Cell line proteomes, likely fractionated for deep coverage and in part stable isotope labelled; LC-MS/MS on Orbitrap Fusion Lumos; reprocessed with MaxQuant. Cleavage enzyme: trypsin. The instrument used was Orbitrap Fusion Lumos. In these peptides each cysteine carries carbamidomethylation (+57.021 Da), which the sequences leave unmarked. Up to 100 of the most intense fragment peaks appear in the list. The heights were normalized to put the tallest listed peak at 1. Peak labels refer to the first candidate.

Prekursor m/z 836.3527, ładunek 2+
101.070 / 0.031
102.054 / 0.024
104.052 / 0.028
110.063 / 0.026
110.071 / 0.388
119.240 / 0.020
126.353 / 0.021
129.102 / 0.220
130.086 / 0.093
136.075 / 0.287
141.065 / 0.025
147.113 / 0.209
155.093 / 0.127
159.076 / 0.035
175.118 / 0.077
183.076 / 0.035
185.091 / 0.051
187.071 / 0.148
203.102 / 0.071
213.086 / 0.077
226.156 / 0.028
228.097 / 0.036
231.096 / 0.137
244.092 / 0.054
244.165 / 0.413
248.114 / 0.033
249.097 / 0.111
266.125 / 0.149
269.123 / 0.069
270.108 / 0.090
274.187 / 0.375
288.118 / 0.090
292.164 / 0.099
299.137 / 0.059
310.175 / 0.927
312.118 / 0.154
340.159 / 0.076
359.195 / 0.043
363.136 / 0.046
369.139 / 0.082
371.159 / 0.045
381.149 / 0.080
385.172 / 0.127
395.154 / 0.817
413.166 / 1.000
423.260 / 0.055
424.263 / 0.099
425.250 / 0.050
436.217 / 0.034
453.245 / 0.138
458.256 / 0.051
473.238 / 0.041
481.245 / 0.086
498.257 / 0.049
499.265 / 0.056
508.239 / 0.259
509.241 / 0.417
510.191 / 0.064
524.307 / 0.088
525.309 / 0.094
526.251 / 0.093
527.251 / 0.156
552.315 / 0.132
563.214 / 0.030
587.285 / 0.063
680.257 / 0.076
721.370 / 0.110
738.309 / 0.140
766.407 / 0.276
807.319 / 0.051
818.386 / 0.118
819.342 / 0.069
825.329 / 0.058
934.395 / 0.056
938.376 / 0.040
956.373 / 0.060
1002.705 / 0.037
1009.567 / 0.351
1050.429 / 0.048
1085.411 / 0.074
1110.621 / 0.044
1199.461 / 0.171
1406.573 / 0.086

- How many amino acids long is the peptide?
  Residues: 13.

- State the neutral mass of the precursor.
  1670.691 Da, obtained as 2 × (m/z − 1.00728).

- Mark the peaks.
  147.11  y1
310.18  y2
473.24  y3
587.29  y4
934.40  y7
1406.57  y11
266.13  b2
381.15  b3
510.19  b4
738.31  b6
825.33  b7
413.17  b7 2+
956.37  b8
1085.41  b9
1199.46  b10
129.10  y1-H2O
130.09  y1-NH3
292.16  y2-H2O
248.11  b2-H2O
249.10  b2-NH3
363.14  b3-H2O
807.32  b7-H2O
938.38  b8-H2O
101.07  immonium Q
102.05  immonium E
104.05  immonium M
110.07  immonium H
136.08  immonium Y

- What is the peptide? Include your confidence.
  - HQDELDSMENYYK (high)

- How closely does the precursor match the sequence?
  The m/z calculates to 836.3514, so the error is +1.6 ppm.

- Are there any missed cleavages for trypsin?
  The peptide contains none.

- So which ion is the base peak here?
  The m/z 413.166 peak is b7 2+, meaning the first 7 residues (HQDELDS), charge 2+.

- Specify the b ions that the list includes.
  b2, b3, b4, b6, b7, b8, b9 and b10.